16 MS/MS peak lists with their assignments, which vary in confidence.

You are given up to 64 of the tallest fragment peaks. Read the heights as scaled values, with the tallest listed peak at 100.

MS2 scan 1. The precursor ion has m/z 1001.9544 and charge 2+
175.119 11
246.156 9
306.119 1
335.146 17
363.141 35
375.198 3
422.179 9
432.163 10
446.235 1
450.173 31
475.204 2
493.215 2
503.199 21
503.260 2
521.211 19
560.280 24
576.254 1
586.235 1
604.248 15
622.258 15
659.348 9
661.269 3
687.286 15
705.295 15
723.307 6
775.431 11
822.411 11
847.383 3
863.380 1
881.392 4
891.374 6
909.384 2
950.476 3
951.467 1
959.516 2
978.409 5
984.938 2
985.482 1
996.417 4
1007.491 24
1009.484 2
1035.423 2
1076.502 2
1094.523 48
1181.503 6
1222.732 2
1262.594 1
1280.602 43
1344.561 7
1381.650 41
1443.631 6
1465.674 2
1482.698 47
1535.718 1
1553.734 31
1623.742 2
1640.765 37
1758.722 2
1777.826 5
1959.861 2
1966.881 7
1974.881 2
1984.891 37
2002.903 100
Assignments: nothing assigned
Putative peptide: not identified

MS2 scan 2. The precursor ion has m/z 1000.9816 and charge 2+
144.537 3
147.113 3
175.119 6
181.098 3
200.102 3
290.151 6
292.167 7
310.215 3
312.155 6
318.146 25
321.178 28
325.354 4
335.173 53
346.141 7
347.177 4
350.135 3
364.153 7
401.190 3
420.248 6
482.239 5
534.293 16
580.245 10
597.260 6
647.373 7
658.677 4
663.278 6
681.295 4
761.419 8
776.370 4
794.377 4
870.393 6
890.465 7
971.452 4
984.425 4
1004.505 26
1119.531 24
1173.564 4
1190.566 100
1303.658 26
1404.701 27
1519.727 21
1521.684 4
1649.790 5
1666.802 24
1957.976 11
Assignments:
| m/z | ion |
|---|---|
| 1190.566 | y11+ |
| 335.173 | b2+ |
| 321.178 | y3+ |
| 1404.701 | y13+ |
| 1004.505 | y9+ |
| 1303.658 | y12+ |
| 318.146 | b2-NH3+ |
| 1119.531 | y10+ |
| 1666.802 | y15+ |
| 1519.727 | y14+ |
| 534.293 | y5+ |
| 580.245 | b4-NH3+ |
| 761.419 | y7+ |
| 364.153 | internal FDT |
| 647.373 | y6+ |
| 890.465 | y8+ |
| 346.141 | internal FDT-H2O |
| 420.248 | y4+ |
| 1649.790 | y15-NH3+ |
| 482.239 | b3+ |
| 794.377 | b6-NH3+ |
| 681.295 | b5-NH3+ |
| 147.113 | y1+ |
Putative peptide: YK(carb)FDTIADNENLNVSSK (confidence 0.90)
Error: -0.0 ppm; Bonds covered: 14 of 16

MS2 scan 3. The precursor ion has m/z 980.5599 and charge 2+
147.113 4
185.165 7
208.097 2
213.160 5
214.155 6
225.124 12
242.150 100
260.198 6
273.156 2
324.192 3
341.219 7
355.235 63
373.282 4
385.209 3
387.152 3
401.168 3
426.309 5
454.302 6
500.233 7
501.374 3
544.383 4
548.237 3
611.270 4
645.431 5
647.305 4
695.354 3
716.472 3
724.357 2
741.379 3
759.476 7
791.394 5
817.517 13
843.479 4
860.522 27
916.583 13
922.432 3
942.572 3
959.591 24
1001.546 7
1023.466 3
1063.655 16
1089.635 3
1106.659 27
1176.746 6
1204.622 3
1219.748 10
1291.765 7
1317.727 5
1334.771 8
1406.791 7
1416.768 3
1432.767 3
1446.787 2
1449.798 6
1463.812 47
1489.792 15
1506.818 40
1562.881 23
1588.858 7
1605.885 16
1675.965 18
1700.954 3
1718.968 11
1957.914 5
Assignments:
| m/z | ion |
|---|---|
| 242.150 | b2+ |
| 355.235 | b3+ |
| 1506.818 | y13+ |
| 860.522 | y7+ |
| 1106.659 | y9+ |
| 959.591 | y8+ |
| 1605.885 | y14+ |
| 1489.792 | y13-NH3+ |
| 225.124 | b2-NH3+ |
| 1718.968 | y15+ |
| 1219.748 | y10+ |
| 1334.771 | y11+ |
| 341.219 | internal QLV |
| 759.476 | y6+ |
| 185.165 | internal LV-CO |
| 1588.858 | y14-NH3+ |
| 454.302 | b4+ |
| 1449.798 | y12+ |
| 260.198 | y2+ |
| 214.155 | a2+ |
| 213.160 | internal LV |
| 645.431 | y5+ |
| 426.309 | a4+ |
| 373.282 | y3+ |
| 544.383 | y4+ |
| 147.113 | y1+ |
| 387.152 | internal VGDD |
| 741.379 | b7+ |
| 1089.635 | y9-NH3+ |
| 401.168 | internal GDDL |
| 385.209 | internal LVGD |
| 942.572 | y8-NH3+ |
| 1432.767 | y12-NH3+ |
| 724.357 | b7-NH3+ |
| 273.156 | internal TK(carb) |
Putative peptide: IQLVGDDLFVTNTK(carb)ILK (confidence 0.90)
Error: +0.6 ppm; Bonds covered: 15 of 16; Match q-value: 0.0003

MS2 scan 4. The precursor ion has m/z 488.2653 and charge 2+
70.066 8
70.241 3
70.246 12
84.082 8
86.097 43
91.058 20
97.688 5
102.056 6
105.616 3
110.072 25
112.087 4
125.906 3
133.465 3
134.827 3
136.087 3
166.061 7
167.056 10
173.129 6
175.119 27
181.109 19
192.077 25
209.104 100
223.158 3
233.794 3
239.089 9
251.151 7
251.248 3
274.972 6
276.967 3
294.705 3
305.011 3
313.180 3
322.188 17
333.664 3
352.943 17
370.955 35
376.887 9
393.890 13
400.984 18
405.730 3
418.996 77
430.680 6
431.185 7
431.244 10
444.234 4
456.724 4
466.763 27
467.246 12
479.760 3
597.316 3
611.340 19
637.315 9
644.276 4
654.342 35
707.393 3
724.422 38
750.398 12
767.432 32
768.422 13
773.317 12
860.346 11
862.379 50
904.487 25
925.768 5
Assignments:
| m/z | ion |
|---|---|
| 209.104 | b2+ |
| 86.097 | immonium L/I |
| 654.342 | y5+ |
| 767.432 | y6+ |
| 175.119 | y1+ |
| 904.487 | y7+ |
| 110.072 | immonium H |
| 181.109 | a2+ |
| 322.188 | b3+ |
| 750.398 | y6-NH3+ |
| 637.315 | y5-NH3+ |
| 112.087 | immonium R-NH3 |
| 444.234 | y7-NH3++ |
Putative peptide: AHLGNK(carb)HR (confidence 0.85)
Error: +0.2 ppm; Bonds covered: 4 of 7; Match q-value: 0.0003

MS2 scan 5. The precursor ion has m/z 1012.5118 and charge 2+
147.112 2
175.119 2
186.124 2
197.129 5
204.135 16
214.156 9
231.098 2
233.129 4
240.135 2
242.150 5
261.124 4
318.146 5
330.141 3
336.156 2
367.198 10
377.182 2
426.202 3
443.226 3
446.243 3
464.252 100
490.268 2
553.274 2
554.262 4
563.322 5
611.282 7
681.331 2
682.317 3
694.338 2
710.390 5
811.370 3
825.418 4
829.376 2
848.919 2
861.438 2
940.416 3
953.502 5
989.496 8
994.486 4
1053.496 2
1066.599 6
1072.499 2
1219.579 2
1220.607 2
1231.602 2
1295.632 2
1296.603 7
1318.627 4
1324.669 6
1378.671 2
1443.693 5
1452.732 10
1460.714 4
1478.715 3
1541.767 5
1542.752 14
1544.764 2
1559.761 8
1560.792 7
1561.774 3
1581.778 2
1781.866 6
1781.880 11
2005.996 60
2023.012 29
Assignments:
| m/z | ion |
|---|---|
| 464.252 | y4+ |
| 2023.012 | prec+ |
| 204.135 | y2+ |
| 1542.752 | b15-NH3+ |
| 1452.732 | y13+ |
| 367.198 | y3+ |
| 214.156 | a2+ |
| 1559.761 | b15+ |
| 1296.603 | b13-NH3+ |
| 611.282 | b7-NH3+ |
| 1324.669 | y11+ |
| 1781.866 | y17+ |
| 1066.599 | y9+ |
| 710.390 | y6+ |
| 1541.767 | b15-H2O+ |
| 197.129 | internal VP |
| 242.150 | b2+ |
| 953.502 | y8+ |
| 1443.693 | b14-NH3+ |
| 563.322 | y5+ |
| 318.146 | internal PYG |
| 554.262 | b6-NH3+ |
| 1460.714 | b14+ |
| 825.418 | y7+ |
| 233.129 | internal PY-CO |
| 261.124 | internal PY |
| 940.416 | b10-NH3+ |
| 446.243 | y4-H2O+ |
| 682.317 | b8-NH3+ |
| 330.141 | internal SGGQ |
| 443.226 | b5+ |
| 811.370 | b9-NH3+ |
| 426.202 | b5-NH3+ |
| 147.112 | y1+ |
| 1378.671 | y12-NH3+ |
| 490.268 | internal KDFV |
| 553.274 | b6-H2O+ |
| 186.124 | y2-H2O+ |
| 1295.632 | b13-H2O+ |
| 681.331 | b8-H2O+ |
| 1053.496 | b11-NH3+ |
Putative peptide: QLSGGQGAEELKDFVPYGK as its M+1 isotope (confidence 0.99)
Bonds covered: 13 of 18; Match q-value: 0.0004

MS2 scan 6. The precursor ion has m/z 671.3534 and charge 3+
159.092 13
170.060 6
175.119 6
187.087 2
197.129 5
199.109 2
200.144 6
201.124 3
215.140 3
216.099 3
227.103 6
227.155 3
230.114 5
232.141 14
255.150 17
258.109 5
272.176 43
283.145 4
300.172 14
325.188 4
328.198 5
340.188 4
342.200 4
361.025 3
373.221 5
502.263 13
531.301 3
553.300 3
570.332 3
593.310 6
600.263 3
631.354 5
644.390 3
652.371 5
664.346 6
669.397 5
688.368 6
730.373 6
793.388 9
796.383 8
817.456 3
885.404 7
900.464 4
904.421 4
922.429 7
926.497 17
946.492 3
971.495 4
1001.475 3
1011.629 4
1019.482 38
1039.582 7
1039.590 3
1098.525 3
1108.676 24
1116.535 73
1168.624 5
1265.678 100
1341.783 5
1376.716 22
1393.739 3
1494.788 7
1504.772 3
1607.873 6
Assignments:
| m/z | ion |
|---|---|
| 1116.535 | y10+ |
| 1019.482 | y9+ |
| 232.141 | y2+ |
| 793.388 | y7+ |
| 922.429 | y8+ |
| 664.346 | y6+ |
| 175.119 | y1+ |
| 593.310 | y5+ |
| 328.198 | b3+ |
| 669.397 | b6+ |
| 652.371 | b6-NH3+ |
| 325.188 | internal INP |
| 904.421 | y8-H2O+ |
| 1098.525 | y10-H2O+ |
| 1001.475 | y9-H2O+ |
| 553.300 | b5-NH3+ |
| 570.332 | b5+ |
Putative peptide: GVK(carb)LEVINPPEEAFVDGR (confidence 0.60); (carb)-GVKLEVINPPEEAFVDGR (confidence 0.30)
Localization is not certain.

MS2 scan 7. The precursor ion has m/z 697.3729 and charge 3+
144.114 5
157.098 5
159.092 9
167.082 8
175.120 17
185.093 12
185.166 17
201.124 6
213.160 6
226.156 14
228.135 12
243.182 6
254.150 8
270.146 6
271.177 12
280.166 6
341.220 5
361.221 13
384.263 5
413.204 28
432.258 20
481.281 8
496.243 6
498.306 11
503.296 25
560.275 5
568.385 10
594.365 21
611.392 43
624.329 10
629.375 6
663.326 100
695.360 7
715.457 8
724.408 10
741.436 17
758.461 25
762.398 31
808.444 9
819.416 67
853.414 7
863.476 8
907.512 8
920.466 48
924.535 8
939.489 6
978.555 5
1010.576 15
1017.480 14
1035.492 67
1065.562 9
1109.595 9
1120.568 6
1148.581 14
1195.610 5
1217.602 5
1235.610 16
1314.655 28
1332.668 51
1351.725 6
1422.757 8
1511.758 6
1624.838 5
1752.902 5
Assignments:
| m/z | ion |
|---|---|
| 663.326 | y6+ |
| 819.416 | y8+ |
| 1035.492 | y10+ |
| 1332.668 | y13+ |
| 920.466 | y9+ |
| 611.392 | b5+ |
| 762.398 | y7+ |
| 1314.655 | y13-H2O+ |
| 413.204 | internal PSID |
| 758.461 | b6+ |
| 503.296 | y5+ |
| 594.365 | b5-NH3+ |
| 432.258 | y4+ |
| 175.120 | y1+ |
| 741.436 | b6-NH3+ |
| 185.166 | internal VL-CO |
| 1235.610 | y12+ |
| 1017.480 | y10-H2O+ |
| 1148.581 | y11+ |
| 361.221 | y3+ |
| 185.093 | internal PS |
| 228.135 | internal LN |
| 271.177 | b2+ |
| 498.306 | b4+ |
| 167.082 | internal PS-H2O |
| 924.535 | b8-H2O+ |
| 254.150 | b2-NH3+ |
| 481.281 | b4-NH3+ |
| 201.124 | internal SI |
| 243.182 | a2+ |
| 213.160 | internal VL |
| 341.220 | internal LNI |
| 1217.602 | y12-H2O+ |
| 157.098 | internal GV |
| 144.114 | a1+ |
| 384.263 | b3+ |
Putative peptide: (carb)-KVLNIFPSIDTGVC(cam)AASVR (confidence 0.45); K(carb)VLNIFPSIDTGVC(cam)AASVR (confidence 0.45)
Localization is not certain.

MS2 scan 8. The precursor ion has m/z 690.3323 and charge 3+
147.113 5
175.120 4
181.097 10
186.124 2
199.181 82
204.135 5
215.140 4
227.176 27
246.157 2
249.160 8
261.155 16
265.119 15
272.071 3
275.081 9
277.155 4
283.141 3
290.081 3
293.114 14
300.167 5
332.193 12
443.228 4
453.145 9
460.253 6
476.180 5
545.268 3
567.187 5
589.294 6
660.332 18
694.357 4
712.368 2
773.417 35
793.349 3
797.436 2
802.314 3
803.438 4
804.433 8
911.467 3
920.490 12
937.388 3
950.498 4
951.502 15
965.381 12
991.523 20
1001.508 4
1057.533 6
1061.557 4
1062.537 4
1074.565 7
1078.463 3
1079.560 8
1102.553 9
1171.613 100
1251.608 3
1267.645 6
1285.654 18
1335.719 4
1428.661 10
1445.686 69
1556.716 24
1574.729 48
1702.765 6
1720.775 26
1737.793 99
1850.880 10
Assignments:
| m/z | ion |
|---|---|
| 1737.793 | b14+ |
| 199.181 | a2+ |
| 773.417 | y8+ |
| 227.176 | b2+ |
| 1720.775 | b14-NH3+ |
| 991.523 | y10+ |
| 660.332 | y7+ |
| 261.155 | y3+ |
| 265.119 | internal YE-CO |
| 293.114 | internal YE |
| 332.193 | y4+ |
| 920.490 | y9+ |
| 453.145 | internal YEC(cam) |
| 275.081 | internal C(cam)N |
| 249.160 | internal LY-CO |
| 460.253 | y5+ |
| 589.294 | y6+ |
| 204.135 | y2+ |
| 567.187 | internal YEC(cam)N |
| 147.113 | y1+ |
| 443.228 | y5-NH3+ |
| 277.155 | internal LY |
| 290.081 | internal EC(cam) |
| 793.349 | b6+ |
| 1078.463 | b8+ |
| 272.071 | internal EC(cam)-H2O |
| 186.124 | y2-H2O+ |
Putative peptide: LLYEC(cam)NPM(cam)AFLAEQAGGK (confidence 0.70); LLYE(cam)C(cam)NPMAFLAEQAGGK (confidence 0.05)
Localization is not certain.

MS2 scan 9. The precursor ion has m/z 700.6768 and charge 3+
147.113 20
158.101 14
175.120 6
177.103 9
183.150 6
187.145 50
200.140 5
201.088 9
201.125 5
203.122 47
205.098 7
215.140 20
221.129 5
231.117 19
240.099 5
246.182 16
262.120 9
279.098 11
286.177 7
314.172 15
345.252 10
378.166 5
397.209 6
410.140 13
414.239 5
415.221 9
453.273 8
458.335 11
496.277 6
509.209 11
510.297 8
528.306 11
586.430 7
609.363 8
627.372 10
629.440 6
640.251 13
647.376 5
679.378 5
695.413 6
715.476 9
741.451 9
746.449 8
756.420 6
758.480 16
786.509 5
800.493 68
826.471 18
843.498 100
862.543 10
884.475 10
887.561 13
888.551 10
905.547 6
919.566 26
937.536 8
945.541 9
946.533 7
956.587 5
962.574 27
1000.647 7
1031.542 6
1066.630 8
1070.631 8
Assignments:
| m/z | ion |
|---|---|
| 203.122 | a2+ |
| 962.574 | y8+ |
| 147.113 | y1+ |
| 231.117 | b2+ |
| 758.480 | y6+ |
| 246.182 | y2+ |
| 410.140 | internal YDM |
| 640.251 | b5+ |
| 509.209 | b4+ |
| 458.335 | y4+ |
| 345.252 | y3+ |
| 945.541 | y8-NH3+ |
| 741.451 | y6-NH3+ |
| 453.273 | y7++ |
| 629.440 | y5+ |
| 905.547 | y7+ |
| 378.166 | internal VYD |
| 414.239 | internal EK(carb)I |
Putative peptide: MVYDMYSTFGFEK(carb)IVVK (confidence 0.90)
Error: -1.0 ppm; Bonds covered: 11 of 16; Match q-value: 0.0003

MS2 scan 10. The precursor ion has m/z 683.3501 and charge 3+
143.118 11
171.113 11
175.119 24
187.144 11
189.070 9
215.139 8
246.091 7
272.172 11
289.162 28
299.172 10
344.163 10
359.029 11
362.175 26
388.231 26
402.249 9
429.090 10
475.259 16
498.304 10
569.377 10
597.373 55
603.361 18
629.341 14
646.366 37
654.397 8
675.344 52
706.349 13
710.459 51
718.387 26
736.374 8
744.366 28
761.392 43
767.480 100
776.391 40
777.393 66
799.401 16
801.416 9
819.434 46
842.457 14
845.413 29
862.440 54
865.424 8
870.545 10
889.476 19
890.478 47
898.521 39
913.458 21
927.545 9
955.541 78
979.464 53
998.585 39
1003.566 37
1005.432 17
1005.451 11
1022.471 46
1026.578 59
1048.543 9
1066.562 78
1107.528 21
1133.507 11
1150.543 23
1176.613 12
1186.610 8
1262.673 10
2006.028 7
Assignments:
| m/z | ion |
|---|---|
| 767.480 | b7+ |
| 955.541 | b9+ |
| 1026.578 | b10+ |
| 597.373 | b5+ |
| 862.440 | y7+ |
| 710.459 | b6+ |
| 1022.471 | y8+ |
| 761.392 | y6+ |
| 898.521 | b8+ |
| 998.585 | a10+ |
| 646.366 | y5+ |
| 845.413 | y7-NH3+ |
| 289.162 | y2+ |
| 744.366 | y6-NH3+ |
| 388.231 | y3+ |
| 175.119 | y1+ |
| 629.341 | y5-NH3+ |
| 171.113 | internal IG |
| 143.118 | internal IG-CO |
| 1133.507 | y10-NH3+ |
| 1005.451 | y8-NH3+ |
| 498.304 | b4+ |
| 569.377 | a5+ |
| 927.545 | a9+ |
| 189.070 | internal GM |
| 1186.610 | b11+ |
| 246.091 | internal GMG |
Putative peptide: LRDIVIGMGAC(cam)TDSK(carb)VNR (confidence 0.90)
Error: -0.9 ppm; Bonds covered: 13 of 17; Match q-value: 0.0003

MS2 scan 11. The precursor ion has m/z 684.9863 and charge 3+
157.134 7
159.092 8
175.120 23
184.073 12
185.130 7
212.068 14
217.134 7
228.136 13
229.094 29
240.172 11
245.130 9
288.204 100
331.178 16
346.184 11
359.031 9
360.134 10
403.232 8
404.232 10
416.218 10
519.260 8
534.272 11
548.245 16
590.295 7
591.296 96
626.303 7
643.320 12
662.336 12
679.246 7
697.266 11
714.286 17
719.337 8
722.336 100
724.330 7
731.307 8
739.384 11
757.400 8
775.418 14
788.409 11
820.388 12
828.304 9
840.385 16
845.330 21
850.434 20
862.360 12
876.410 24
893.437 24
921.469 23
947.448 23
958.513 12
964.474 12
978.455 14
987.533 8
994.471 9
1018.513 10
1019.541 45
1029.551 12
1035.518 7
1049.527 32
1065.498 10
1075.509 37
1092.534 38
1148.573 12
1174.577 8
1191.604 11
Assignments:
| m/z | ion |
|---|---|
| 288.204 | y2+ |
| 722.336 | y6+ |
| 591.296 | y5+ |
| 1092.534 | y10+ |
| 1075.509 | y10-NH3+ |
| 229.094 | b2+ |
| 876.410 | y7-NH3+ |
| 893.437 | y7+ |
| 947.448 | y8-NH3+ |
| 175.120 | y1+ |
| 845.330 | b8-NH3+ |
| 714.286 | b7-NH3+ |
| 212.068 | b2-NH3+ |
| 228.136 | internal VGA |
| 862.360 | b8+ |
| 964.474 | y8+ |
| 1191.604 | y11+ |
| 534.272 | y4+ |
| 360.134 | b3+ |
| 1174.577 | y11-NH3+ |
| 403.232 | y3+ |
| 1035.518 | y9+ |
Putative peptide: NNMGNSLMVGAAK(carb)MGMDIR (confidence 0.90)
Error: -0.1 ppm; Bonds covered: 13 of 18; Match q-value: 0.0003

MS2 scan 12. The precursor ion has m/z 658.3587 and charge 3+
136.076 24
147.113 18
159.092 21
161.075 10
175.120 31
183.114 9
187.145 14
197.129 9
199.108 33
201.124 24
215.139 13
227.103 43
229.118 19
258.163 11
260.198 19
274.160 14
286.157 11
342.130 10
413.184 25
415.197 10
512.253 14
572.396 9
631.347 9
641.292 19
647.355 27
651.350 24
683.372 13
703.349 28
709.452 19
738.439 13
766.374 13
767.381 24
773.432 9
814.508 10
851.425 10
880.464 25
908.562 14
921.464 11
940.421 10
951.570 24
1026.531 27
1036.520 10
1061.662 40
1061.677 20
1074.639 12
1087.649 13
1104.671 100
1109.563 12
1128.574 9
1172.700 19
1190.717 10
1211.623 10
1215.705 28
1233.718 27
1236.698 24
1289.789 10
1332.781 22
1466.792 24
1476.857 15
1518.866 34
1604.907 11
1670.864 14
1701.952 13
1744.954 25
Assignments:
| m/z | ion |
|---|---|
| 1104.671 | y9+ |
| 1518.866 | y12+ |
| 175.120 | y1+ |
| 1215.705 | y10-H2O+ |
| 1233.718 | y10+ |
| 1744.954 | y14+ |
| 413.184 | internal PEW |
| 201.124 | a2+ |
| 1332.781 | y11+ |
| 159.092 | immonium W |
| 709.452 | y5+ |
| 641.292 | b5+ |
| 229.118 | b2+ |
| 512.253 | internal PEWV |
| 908.562 | y7+ |
| 1087.649 | y9-NH3+ |
| 415.197 | internal EWV |
| 342.130 | internal DPE |
| 572.396 | y4+ |
Putative peptide: IDPEWVEPVAQHLLK(carb)R (confidence 0.85)
Error: +0.6 ppm; Bonds covered: 9 of 15; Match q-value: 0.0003

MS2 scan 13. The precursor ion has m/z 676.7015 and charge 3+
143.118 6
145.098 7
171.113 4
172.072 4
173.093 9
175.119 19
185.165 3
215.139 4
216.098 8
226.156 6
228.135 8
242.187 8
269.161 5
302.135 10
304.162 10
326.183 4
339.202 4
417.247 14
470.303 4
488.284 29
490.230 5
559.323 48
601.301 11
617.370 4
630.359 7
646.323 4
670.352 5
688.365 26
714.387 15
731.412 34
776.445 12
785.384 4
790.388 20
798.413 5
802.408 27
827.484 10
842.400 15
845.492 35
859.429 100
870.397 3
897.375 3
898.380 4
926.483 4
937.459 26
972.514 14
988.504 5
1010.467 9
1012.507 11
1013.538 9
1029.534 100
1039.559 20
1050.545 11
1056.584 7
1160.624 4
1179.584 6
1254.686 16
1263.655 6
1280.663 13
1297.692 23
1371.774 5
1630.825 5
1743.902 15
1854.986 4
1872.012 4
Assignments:
| m/z | ion |
|---|---|
| 1029.534 | y10+ |
| 859.429 | y8+ |
| 559.323 | y5+ |
| 731.412 | b6+ |
| 488.284 | y4+ |
| 802.408 | y7+ |
| 688.365 | y6+ |
| 1297.692 | y12+ |
| 1039.559 | b9-NH3+ |
| 175.119 | y1+ |
| 714.387 | b6-NH3+ |
| 842.400 | y8-NH3+ |
| 417.247 | y3+ |
| 972.514 | y9+ |
| 1280.663 | y12-NH3+ |
| 1012.507 | y10-NH3+ |
| 304.162 | y2+ |
| 228.135 | internal GLG |
| 242.187 | b2+ |
| 1056.584 | b9+ |
| 143.118 | internal GL-CO |
| 490.230 | internal LDFN |
| 269.161 | internal PK(carb) |
| 670.352 | y6-H2O+ |
| 171.113 | internal GL |
| 470.303 | b4+ |
| 617.370 | b5+ |
| 326.183 | internal PK(carb)G |
| 785.384 | y7-NH3+ |
| 172.072 | internal GN |
Putative peptide: IKLDFNPK(carb)GLGNEAAIER (confidence 0.90)
Error: +1.3 ppm; Bonds covered: 14 of 17; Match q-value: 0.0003

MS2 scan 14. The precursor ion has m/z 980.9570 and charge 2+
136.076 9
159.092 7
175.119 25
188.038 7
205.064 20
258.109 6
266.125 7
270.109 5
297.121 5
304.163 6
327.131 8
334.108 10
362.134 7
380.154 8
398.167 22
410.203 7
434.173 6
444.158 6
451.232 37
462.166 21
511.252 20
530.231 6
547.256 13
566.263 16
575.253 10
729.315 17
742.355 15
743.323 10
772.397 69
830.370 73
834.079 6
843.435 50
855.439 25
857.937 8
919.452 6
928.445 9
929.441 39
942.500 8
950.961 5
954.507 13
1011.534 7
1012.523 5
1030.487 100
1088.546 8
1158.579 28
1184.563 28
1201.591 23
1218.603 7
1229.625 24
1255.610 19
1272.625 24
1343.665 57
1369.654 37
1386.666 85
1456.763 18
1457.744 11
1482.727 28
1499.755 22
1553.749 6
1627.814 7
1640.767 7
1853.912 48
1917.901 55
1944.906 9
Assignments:
| m/z | ion |
|---|---|
| 1030.487 | y8+ |
| 1386.666 | y11+ |
| 830.370 | y6+ |
| 929.441 | y7+ |
| 1369.654 | y11-NH3+ |
| 451.232 | y3+ |
| 1482.727 | y12-NH3+ |
| 1184.563 | y9-NH3+ |
| 175.119 | y1+ |
| 1272.625 | y10+ |
| 1201.591 | y9+ |
| 398.167 | b5-CH4SO+ |
| 1499.755 | y12+ |
| 462.166 | b5+ |
| 511.252 | b6-CH4SO+ |
| 205.064 | b2+ |
| 1255.610 | y10-NH3+ |
| 729.315 | y5+ |
| 566.263 | y4+ |
| 547.256 | a6+ |
| 334.108 | b3+ |
| 575.253 | b6+ |
| 136.076 | immonium Y |
| 327.131 | b4-CH4SO+ |
| 1627.814 | y14+ |
| 304.163 | y2+ |
| 444.158 | b5-H2O+ |
| 258.109 | internal EGA |
| 434.173 | a5+ |
| 270.109 | b3-CH4SO+ |
Putative peptide: GM(ox)EGAINAK(carb)TVTYDFER (confidence 0.90)
Error: -0.1 ppm; Bonds covered: 14 of 16; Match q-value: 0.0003

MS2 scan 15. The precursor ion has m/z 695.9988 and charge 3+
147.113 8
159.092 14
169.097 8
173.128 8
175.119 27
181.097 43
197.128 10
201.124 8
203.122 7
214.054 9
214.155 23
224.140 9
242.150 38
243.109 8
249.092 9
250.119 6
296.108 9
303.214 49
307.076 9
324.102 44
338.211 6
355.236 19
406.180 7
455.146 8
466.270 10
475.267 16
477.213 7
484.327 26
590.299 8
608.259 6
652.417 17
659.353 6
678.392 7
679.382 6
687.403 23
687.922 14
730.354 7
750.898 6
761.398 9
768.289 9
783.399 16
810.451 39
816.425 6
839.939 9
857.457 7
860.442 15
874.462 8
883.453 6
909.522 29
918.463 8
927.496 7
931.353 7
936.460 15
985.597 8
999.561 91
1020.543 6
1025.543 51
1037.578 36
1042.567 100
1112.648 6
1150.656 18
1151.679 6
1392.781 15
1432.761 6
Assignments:
| m/z | ion |
|---|---|
| 1042.567 | y9+ |
| 1025.543 | y9-NH3+ |
| 303.214 | y2+ |
| 324.102 | b2+ |
| 175.119 | y1+ |
| 475.267 | y4+ |
| 768.289 | b6+ |
| 761.398 | y6+ |
| 296.108 | a2+ |
| 590.299 | y5+ |
| 874.462 | y7+ |
| 455.146 | b3+ |
| 477.213 | internal AQNY |
| 857.457 | y7-NH3+ |
| 927.496 | y8-H2O+ |
| 931.353 | b7+ |
| 816.425 | y14++ |
| 1432.761 | y12+ |
Putative peptide: YC(cam)MAQNYLPAIK(carb)DGDKR (confidence 0.45); YC(cam)MAQNYIPAIK(carb)DGDKR (confidence 0.45)
The sequence fits with Ile and with Leu.

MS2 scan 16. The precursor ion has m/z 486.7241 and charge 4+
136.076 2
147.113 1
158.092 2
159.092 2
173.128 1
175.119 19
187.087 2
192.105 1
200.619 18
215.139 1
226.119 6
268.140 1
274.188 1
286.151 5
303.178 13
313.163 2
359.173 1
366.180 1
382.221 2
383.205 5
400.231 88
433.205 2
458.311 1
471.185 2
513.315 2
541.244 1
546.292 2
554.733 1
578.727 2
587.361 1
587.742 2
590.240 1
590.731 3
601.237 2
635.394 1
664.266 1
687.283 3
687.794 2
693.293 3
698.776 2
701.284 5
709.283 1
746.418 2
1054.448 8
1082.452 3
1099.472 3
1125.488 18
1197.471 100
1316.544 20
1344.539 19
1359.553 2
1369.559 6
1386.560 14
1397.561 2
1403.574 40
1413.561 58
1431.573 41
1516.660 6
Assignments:
| m/z | ion |
|---|---|
| 1197.471 | b10+ |
| 400.231 | y3+ |
| 1413.561 | b12-H2O+ |
| 1431.573 | b12+ |
| 1403.574 | a12+ |
| 1316.544 | a11+ |
| 1344.539 | b11+ |
| 175.119 | y1+ |
| 200.619 | y3++ |
| 303.178 | y2+ |
| 226.119 | internal PQ |
| 383.205 | y3-NH3+ |
| 286.151 | y2-NH3+ |
| 513.315 | y4+ |
| 382.221 | y3-H2O+ |
| 159.092 | immonium W |
| 158.092 | y1-NH3+ |
| 192.105 | y3-NH3++ |
Putative peptide: AWQC(cam)GTVQLDFSLPQR + a calcium ion in place of two protons (+37.947 Da) (site open) (confidence 0.40)

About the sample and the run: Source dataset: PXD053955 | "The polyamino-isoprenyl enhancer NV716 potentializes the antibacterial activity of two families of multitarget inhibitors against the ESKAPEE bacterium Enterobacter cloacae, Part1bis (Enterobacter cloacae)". The sample was obtained from Enterobacter cloacae. The enzyme used for digestion was trypsin. The experiment used Q Exactive Plus as its mass spectrometer. Where isotope peaks gave a fragment's charge, it was converted to its singly charged m/z.